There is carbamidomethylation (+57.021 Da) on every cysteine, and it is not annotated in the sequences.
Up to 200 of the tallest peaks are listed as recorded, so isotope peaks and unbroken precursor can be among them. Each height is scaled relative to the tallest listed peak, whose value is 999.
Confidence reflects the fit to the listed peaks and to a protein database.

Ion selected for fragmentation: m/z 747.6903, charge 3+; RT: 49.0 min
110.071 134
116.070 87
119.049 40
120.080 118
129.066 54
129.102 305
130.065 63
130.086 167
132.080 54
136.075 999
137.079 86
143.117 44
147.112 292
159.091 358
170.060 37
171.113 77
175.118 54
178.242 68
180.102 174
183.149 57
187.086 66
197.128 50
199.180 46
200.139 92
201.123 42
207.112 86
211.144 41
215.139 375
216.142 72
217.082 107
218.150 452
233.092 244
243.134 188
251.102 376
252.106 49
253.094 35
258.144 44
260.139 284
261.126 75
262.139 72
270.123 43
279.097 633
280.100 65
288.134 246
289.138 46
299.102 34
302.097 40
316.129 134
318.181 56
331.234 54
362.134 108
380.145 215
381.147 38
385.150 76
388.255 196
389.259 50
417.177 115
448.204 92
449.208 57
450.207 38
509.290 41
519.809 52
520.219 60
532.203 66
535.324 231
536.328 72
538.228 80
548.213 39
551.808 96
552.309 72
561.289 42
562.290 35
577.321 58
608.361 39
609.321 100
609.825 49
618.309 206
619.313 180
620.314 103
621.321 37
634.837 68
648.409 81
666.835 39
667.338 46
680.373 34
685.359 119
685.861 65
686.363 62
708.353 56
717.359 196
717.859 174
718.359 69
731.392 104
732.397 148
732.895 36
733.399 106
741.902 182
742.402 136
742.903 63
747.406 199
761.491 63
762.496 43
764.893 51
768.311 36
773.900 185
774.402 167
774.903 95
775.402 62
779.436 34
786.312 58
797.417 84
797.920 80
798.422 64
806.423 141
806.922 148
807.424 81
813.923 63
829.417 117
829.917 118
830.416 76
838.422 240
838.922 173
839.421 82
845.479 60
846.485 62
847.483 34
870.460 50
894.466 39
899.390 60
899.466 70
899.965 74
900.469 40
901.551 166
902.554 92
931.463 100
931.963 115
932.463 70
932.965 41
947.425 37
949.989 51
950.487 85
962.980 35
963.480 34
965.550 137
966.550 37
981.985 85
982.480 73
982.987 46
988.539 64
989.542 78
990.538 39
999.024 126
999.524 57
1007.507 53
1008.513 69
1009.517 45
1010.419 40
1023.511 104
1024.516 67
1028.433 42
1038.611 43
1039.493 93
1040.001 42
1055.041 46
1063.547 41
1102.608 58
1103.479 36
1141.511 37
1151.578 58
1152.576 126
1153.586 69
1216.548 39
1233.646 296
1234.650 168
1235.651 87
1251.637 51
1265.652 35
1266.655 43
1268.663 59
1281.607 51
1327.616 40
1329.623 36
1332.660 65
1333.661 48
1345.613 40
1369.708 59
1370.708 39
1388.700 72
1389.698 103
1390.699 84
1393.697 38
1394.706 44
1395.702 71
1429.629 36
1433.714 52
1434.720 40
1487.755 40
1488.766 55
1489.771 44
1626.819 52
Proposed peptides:
#1 YDTWELTDDHGM[Oxidation]LIFGIAK (99%)
Modifications: oxidation on M12
Monoisotopic mass: 2240.0460 Da
Mass error: +1.4 ppm
Share of listed intensity explained: 66%
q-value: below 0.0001
Identified fragments:
  110.07 imm. H
  120.08 imm. F
  129.10 y1-H2O
  130.09 y1-NH3
  136.08 imm. Y
  137.08 imm. Y 13C
  143.12 GI-CO internal
  147.11 y1
  159.09 imm. W
  171.11 GI internal
  197.13 LT-H2O internal
  200.14 y2-H2O
  201.12 y2-NH3
  215.14 LT internal
  216.14 LT internal 13C
  217.08 DT internal
  218.15 y2
  243.13 EL internal
  251.10 a2
  252.11 a2 13C
  253.09 DH internal
  260.14 TW-CO internal
  261.13 M[Oxidation]L internal
  270.12 TW-H2O internal
  279.10 b2
  280.10 b2 13C
  288.13 TW internal
  289.14 TW internal 13C
  316.13 WE internal
  318.18 IFG internal
  331.23 y3
  362.13 b3-H2O
  380.15 b3
  381.15 b3 13C
  388.26 y4
  389.26 y4 13C
  417.18 TWE internal
  519.81 y10-CH4SO++
  532.20 DTWE internal
  535.32 y5
  536.33 y5 13C
  548.21 b4-H2O
  551.81 y10++
  552.31 y10++ 13C
  577.32 y11-CH4SO++
  609.32 y11++
  609.83 y11++ 13C
  634.84 y12-CH4SO++
  648.41 y6
  666.84 y12++
  667.34 y12++ 13C
  685.36 y13-CH4SO++
  685.86 y13-CH4SO++ 13C
  686.36 y13-CH4SO++ 13C2
  708.35 y13-H2O++
  717.36 y13++
  717.86 y13++ 13C
  718.36 y13++ 13C2
  741.90 y14-CH4SO++
  742.40 y14-CH4SO++ 13C
  742.90 y14-CH4SO++ 13C2
  761.49 y7
  762.50 y7 13C
  764.89 y14-H2O++
  773.90 y14++
  774.40 y14++ 13C
  774.90 y14++ 13C2
  775.40 y14++ 13C3
  806.42 y15-CH4SO++
  806.92 y15-CH4SO++ 13C
  807.42 y15-CH4SO++ 13C2
  829.42 y15-H2O++
  829.92 y15-H2O++ 13C
  830.42 y15-H2O++ 13C2
  838.42 y15++
  838.92 y15++ 13C
  839.42 y15++ 13C2
  899.47 y16-CH4SO++
  899.97 y16-CH4SO++ 13C
  900.47 y16-CH4SO++ 13C2
  901.55 y9-CH4SO
  902.55 y9-CH4SO 13C
  931.46 y16++
  931.96 y16++ 13C
  932.46 y16++ 13C2
  932.97 y16++ 13C3
  949.99 y17-CH4SO++
  950.49 y17-CH4SO++ 13C
  965.55 y9
  966.55 y9 13C
  981.99 y17++
  982.48 y17++ 13C
  982.99 y17++ 13C2
  1038.61 y10-CH4SO
  1039.49 y18++
  1040.00 y18++ 13C
  1102.61 y10
  1268.66 y12-CH4SO
  1332.66 y12
  1333.66 y12 13C
  1369.71 y13-CH4SO
  1370.71 y13-CH4SO 13C
  1433.71 y13
  1434.72 y13 13C

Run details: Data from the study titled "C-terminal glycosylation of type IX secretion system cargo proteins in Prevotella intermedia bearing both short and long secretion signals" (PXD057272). The biological source of the sample is Prevotella intermedia ATCC 25611 = DSM 20706. Experimental condition: strain: ATCC 25611; medium: brain-heart infusion and tryptic soy broth with hemin, vitamin K and cysteine; time: 24 h growth. The protease used was trypsin. The instrument in this experiment was Orbitrap Fusion Lumos.